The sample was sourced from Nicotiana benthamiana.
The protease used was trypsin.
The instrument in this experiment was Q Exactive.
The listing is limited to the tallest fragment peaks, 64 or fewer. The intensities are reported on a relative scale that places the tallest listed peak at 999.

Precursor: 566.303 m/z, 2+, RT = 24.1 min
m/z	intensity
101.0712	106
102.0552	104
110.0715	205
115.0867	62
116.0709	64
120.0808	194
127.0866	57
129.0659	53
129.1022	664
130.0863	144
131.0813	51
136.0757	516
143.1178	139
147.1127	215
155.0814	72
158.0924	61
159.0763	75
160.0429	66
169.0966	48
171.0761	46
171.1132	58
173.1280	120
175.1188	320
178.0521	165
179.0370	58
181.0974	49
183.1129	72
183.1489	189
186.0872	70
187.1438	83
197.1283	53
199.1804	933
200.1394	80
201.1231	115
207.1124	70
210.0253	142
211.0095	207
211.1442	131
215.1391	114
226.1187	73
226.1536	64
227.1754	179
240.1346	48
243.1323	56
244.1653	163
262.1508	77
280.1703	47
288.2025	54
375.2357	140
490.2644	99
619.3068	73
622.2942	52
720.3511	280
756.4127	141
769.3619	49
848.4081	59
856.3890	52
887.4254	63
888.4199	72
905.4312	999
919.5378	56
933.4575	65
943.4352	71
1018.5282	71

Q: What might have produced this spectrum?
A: LIGQTEDISR
How sure: 0.99

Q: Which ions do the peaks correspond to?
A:
y(8)+	905.4312
a(2)+	199.1804
y(1)+	175.1188
y(6)+	720.3511
b(2)+	227.1754
y(3)+	375.2357
imm. Q	101.0712
imm. E	102.0552
y(4)+	490.2644
y(2)+	262.1508
y(5)+	619.3068
y(8)-H2O+	887.4254
y(1)-NH3+	158.0924
y(7)+	848.4081